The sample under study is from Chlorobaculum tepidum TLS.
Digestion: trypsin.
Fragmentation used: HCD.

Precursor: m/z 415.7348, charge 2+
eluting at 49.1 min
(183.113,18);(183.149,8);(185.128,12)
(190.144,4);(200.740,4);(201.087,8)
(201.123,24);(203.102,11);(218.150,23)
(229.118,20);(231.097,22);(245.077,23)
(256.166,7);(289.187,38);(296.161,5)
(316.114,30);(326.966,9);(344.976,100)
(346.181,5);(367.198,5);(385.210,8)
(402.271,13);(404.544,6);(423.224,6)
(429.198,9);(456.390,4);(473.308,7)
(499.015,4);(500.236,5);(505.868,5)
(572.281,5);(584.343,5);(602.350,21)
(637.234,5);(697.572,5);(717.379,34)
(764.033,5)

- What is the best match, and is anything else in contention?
  LDEAIAAK, 99%

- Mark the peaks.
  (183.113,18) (?);(183.149,8) (?);(185.128,12) (?)
(190.144,4) (?);(200.740,4) (?);(201.087,8) (?)
(201.123,24) (a2+);(203.102,11) (?);(218.150,23) (y2+)
(229.118,20) (b2+);(231.097,22) (?);(245.077,23) (?)
(256.166,7) (AIA internal);(289.187,38) (y3+);(296.161,5) (?)
(316.114,30) (DEA internal);(326.966,9) (?);(344.976,100) (?)
(346.181,5) (?);(367.198,5) (?);(385.210,8) (EAIA internal)
(402.271,13) (y4+);(404.544,6) (?);(423.224,6) (?)
(429.198,9) (b4+);(456.390,4) (?);(473.308,7) (y5+)
(499.015,4) (?);(500.236,5) (?);(505.868,5) (?)
(572.281,5) (?);(584.343,5) (y6-H2O+);(602.350,21) (y6+)
(637.234,5) (?);(697.572,5) (?);(717.379,34) (y7+)
(764.033,5) (?)